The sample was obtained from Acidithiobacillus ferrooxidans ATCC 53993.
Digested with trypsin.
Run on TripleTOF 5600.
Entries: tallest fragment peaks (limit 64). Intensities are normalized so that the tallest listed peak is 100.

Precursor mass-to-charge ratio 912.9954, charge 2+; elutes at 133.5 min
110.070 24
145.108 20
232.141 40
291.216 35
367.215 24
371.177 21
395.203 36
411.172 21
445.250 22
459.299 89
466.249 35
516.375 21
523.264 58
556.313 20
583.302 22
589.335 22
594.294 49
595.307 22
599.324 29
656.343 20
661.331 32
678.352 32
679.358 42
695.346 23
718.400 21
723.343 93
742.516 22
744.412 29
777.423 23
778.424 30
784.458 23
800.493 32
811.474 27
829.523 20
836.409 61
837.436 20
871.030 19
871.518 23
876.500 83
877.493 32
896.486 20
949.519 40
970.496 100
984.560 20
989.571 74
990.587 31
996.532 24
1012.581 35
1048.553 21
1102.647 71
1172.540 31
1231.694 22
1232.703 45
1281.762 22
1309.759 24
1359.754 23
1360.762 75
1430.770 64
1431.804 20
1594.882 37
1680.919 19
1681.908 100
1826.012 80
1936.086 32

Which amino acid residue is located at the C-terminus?
Arginine (R)

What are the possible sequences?
[iTRAQ4plex]-SYAGAELLVVPSAFTR
Probability: 0.99

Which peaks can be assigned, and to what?
678.352 y6, 777.423 y7, 876.500 y8, 989.571 y9, 1102.647 y10, 1231.694 y11, 1359.754 y13, 232.141 b1, 395.203 b2, 466.249 b3, 523.264 b4, 594.294 b5, 723.343 b6, 949.519 b8, 661.331 y6-NH3, 367.215 a2, 695.346 a6, 145.108 tag ion

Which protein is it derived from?
Carbon-nitrogen hydrolase family protein (DN052_05530, A0A2W1K6Y1), residues 166 to 181.

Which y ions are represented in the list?
y6, y7, y8, y9, y10, y11 and y13.

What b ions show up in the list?
b1, b2, b3, b4, b5, b6 and b8.

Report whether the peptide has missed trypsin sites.
It has none.